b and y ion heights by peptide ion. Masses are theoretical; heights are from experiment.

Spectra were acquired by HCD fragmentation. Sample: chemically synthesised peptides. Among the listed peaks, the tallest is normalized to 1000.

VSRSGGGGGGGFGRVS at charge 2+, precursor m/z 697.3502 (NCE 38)
1051.492|631 [y13]  1033.481|211 [b13]  976.460|105 [b12]  964.460|368 [y12]
907.438|158 [y11]  850.417|105 [y10]  829.391|421 [b11]  793.395|105 [y9]
772.370|105 [b10]  736.374|105 [y8]  715.348|53 [b9]  679.352|105 [y7]
647.816|105 [y15^2+]  644.829|158 [b15^2+]  622.331|105 [y6]  604.300|316 [y14^2+]
601.305|53 [b7]  595.295|1000 [b14^2+]  418.241|105 [y4]  386.688|53 [b10^2+]
343.209|316 [b3]  205.118|105 [y2]  187.108|158 [b2]

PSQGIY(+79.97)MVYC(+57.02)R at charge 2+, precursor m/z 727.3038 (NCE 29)
1356.548|230 [y10]  1141.457|1000 [y8]  1119.458|30 [b9]  1084.436|220 [y7]
971.352|820 [y6]  956.395|80 [b8]  728.322|270 [y5]  726.286|40 [b6]
635.261|110 [y9^2+]  597.281|210 [y4]  571.232|40 [y8^2+]  542.721|50 [y7^2+]
498.213|380 [y3]  483.256|90 [b5]  370.172|170 [b4]  335.150|150 [y2]
313.151|140 [b3]  185.092|90 [b2]  175.119|190 [y1]

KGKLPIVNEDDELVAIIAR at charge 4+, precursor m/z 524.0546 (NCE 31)
1338.690|50 [b12]  1094.620|30 [b10]  979.594|30 [b9]  850.551|130 [b8]
811.443|40 [b15^2+]  775.925|110 [b14^2+]  726.391|500 [b13^2+]  669.849|980 [b12^2+]
642.430|310 [y6]  622.330|20 [y11^2+]  605.327|380 [b11^2+]  547.814|60 [b10^2+]
543.361|1000 [y5]  490.300|50 [b9^2+]  472.324|460 [y4]  425.779|40 [b8^2+]
359.240|420 [y3]  321.719|60 [y6^2+]  272.184|20 [y5^2+]  246.156|100 [y2]
236.666|50 [y4^2+]  175.119|80 [y1]

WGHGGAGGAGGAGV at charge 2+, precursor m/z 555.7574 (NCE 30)
993.429|300 [b13]  936.407|640 [b12]  924.428|30 [y13]  865.370|720 [b11]
808.349|250 [b10]  751.327|350 [b9]  680.290|160 [b8]  623.268|90 [b7]
566.247|110 [b6]  545.268|30 [y8]  497.218|150 [b13^2+]  495.210|40 [b5]
468.707|290 [b12^2+]  438.188|40 [b4]  433.189|600 [b11^2+]  431.225|20 [y6]
404.678|260 [b10^2+]  381.167|80 [b3]  376.167|100 [b9^2+]  360.188|90 [y5]
340.649|20 [b8^2+]  303.166|80 [y4]  246.145|170 [y3]  244.108|20 [b2]
175.108|1000 [y2]  118.086|250 [y1]

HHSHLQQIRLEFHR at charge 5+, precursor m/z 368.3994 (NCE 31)
701.373|140 [y5]  690.368|80 [b11^2+]  670.383|120 [y10^2+]  613.841|650 [y9^2+]
612.300|40 [b5]  588.289|180 [y4]  549.812|480 [y8^2+]  499.216|260 [b4]
485.783|230 [y7^2+]  460.581|40 [b11^3+]  459.246|310 [y3]  434.712|90 [b7^2+]
429.241|130 [y6^2+]  379.872|180 [b9^3+]  370.683|120 [b6^2+]  362.157|200 [b3]
312.178|770 [y2]  306.654|90 [b5^2+]  275.125|610 [b2]  250.112|240 [b4^2+]
230.127|170 [y3^2+]  181.582|40 [b3^2+]  175.119|1000 [y1]  156.593|260 [y2^2+]
138.066|140 [b2^2+]

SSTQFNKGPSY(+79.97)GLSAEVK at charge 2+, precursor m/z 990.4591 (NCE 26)
1734.737|150 [b16]  1447.625|80 [b13]  1429.672|180 [y13]  1315.629|70 [y12]
1187.534|1000 [y11]  1130.513|270 [y10]  917.406|100 [b17^2+]  903.427|320 [y16^2+]
867.872|410 [b16^2+]  850.405|80 [b8]  793.384|180 [b7]  788.874|190 [y14^2+]
703.398|90 [y7]  667.774|90 [b12^2+]  665.289|180 [b6]  551.246|90 [b5]
533.293|100 [y5]  446.261|80 [y4]  375.224|210 [y3]  246.181|350 [y2]
147.113|100 [y1]

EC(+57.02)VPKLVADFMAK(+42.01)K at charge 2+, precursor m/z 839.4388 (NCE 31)
1388.797|60 [y12]  1361.659|60 [b12]  1289.729|1000 [y11]  1192.676|100 [y10]
1159.582|60 [b10]  1064.581|490 [y9]  1012.513|90 [b9]  951.497|380 [y8]
852.428|400 [y7]  826.449|70 [b7]  781.391|180 [y6]  774.917|70 [y13^2+]
727.381|100 [b6]  694.902|80 [y12^2+]  666.364|240 [y5]  645.368|670 [y11^2+]
596.842|110 [y10^2+]  519.296|90 [y4]  389.149|160 [b3]  388.255|230 [y3]
317.218|590 [y2]  290.081|790 [b2]  147.113|160 [y1]

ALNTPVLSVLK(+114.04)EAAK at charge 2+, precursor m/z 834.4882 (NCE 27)
1483.848|40 [y13]  1369.805|70 [y12]  1268.757|1000 [y11]  1250.747|20 [b11]
1171.704|70 [y10]  1072.636|210 [y9]  959.552|320 [y8]  872.520|60 [y7]
773.452|130 [y6]  742.428|100 [y13^2+]  709.424|30 [b7]  685.406|100 [y12^2+]
660.367|50 [y5]  634.882|260 [y11^2+]  596.340|40 [b6]  418.230|40 [y4]
400.219|290 [b4]  299.171|160 [b3]  218.150|30 [y2]  185.128|90 [b2]
147.113|50 [y1]

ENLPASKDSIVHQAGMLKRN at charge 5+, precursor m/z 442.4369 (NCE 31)
1054.557|30 [y9]  917.499|170 [y8]  877.970|20 [y16^2+]  842.452|70 [y15^2+]
798.936|40 [y14^2+]  789.440|290 [y7]  734.888|340 [y13^2+]  718.403|270 [y6]
677.375|160 [y12^2+]  661.381|70 [y5]  633.859|70 [y11^2+]  618.000|360 [y17^3+]
585.649|500 [y16^3+]  577.317|420 [y10^2+]  561.970|470 [y15^3+]  532.959|190 [y14^3+]
530.341|300 [y4]  527.782|1000 [y9^2+]  490.261|190 [y13^3+]  459.253|490 [y8^2+]
451.919|140 [y12^3+]  422.908|40 [y11^3+]  417.257|320 [y3]  395.224|120 [y7^2+]
385.213|150 [y10^3+]  359.705|60 [y6^2+]  357.177|20 [b3]  352.191|290 [y9^3+]
289.162|120 [y2]  265.674|70 [y4^2+]  244.093|110 [b2]  240.139|30 [y6^3+]
133.061|160 [y1]

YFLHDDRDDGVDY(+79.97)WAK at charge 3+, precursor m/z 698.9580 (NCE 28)
974.881|70 [b15^2+]  966.402|180 [y15^2+]  918.376|340 [y7]  892.867|920 [y14^2+]
846.322|270 [b13^2+]  836.325|1000 [y13^2+]  767.796|540 [y12^2+]  762.286|160 [y5]
724.807|200 [b12^2+]  710.282|300 [y11^2+]  676.309|60 [b5]  647.259|220 [y4]
617.760|60 [b10^2+]  589.249|230 [b9^2+]  561.282|70 [b4]  424.223|60 [b3]
311.139|770 [b2]  218.150|190 [y2]  147.113|350 [y1]

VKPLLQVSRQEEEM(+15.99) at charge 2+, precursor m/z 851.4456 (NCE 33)
1536.838|67 [b13]  1474.721|944 [y12]  1407.795|122 [b12]  1377.668|189 [y11]
1278.753|78 [b11]  1264.584|645 [y10]  1151.500|800 [y9]  1023.441|656 [y8]
924.373|667 [y7]  837.341|167 [y6]  801.911|233 [y13^2+]  768.923|67 [b13^2+]
737.864|1000 [y12^2+]  325.223|44 [b3]  295.096|200 [y2]  228.171|344 [b2]
166.053|622 [y1]

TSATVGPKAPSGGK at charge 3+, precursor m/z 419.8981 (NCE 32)
998.563|40 [y11]  897.515|190 [y10]  798.447|950 [y9]  741.425|440 [y8]
644.373|140 [y7]  578.820|770 [y13^2+]  535.304|1000 [y12^2+]  516.278|430 [y6]
499.785|630 [y11^2+]  449.261|520 [y10^2+]  445.241|750 [y5]  399.727|880 [y9^2+]
371.216|230 [y8^2+]  348.188|130 [y4]  261.156|200 [y3]  260.124|300 [b3]
223.124|70 [y5^2+]  204.134|160 [y2]  189.087|330 [b2]  147.113|260 [y1]
131.081|170 [y3^2+]

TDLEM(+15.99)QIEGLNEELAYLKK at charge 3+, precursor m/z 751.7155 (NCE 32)
1647.895|20 [y14]  1519.837|100 [y13]  1406.753|370 [y12]  1277.710|430 [y11]
1220.688|90 [y10]  1146.535|50 [b10]  1107.604|570 [y9]  1076.546|40 [y18^2+]
1033.451|140 [b9]  1019.032|90 [y17^2+]  993.562|360 [y8]  976.429|50 [b8]
962.490|190 [y16^2+]  897.969|320 [y15^2+]  864.519|430 [y7]  847.387|160 [b7]
824.451|150 [y14^2+]  760.422|200 [y13^2+]  735.476|480 [y6]  734.303|270 [b6]
703.880|260 [y12^2+]  639.359|250 [y11^2+]  622.392|540 [y5]  610.848|60 [y10^2+]
606.244|140 [b5]  554.306|210 [y9^2+]  551.355|460 [y4]  497.284|50 [y8^2+]
459.209|220 [b4]  432.763|20 [y7^2+]  388.292|330 [y3]  368.242|40 [y6^2+]
330.166|380 [b3]  275.208|400 [y2]  217.082|1000 [b2]  147.113|190 [y1]

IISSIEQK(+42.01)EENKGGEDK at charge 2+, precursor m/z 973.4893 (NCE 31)
1719.803|90 [y15]  1432.655|460 [y12]  1303.612|270 [y11]  1175.554|430 [y10]
1005.448|390 [y9]  916.947|190 [y16^2+]  876.406|270 [y8]  860.405|1000 [y15^2+]
816.889|120 [y14^2+]  773.373|110 [y13^2+]  747.363|280 [y7]  716.831|240 [y12^2+]
633.320|80 [y6]  505.225|450 [y5]  448.204|110 [y4]  314.207|90 [b3]
262.140|250 [y2]  227.175|450 [b2]  147.113|100 [y1]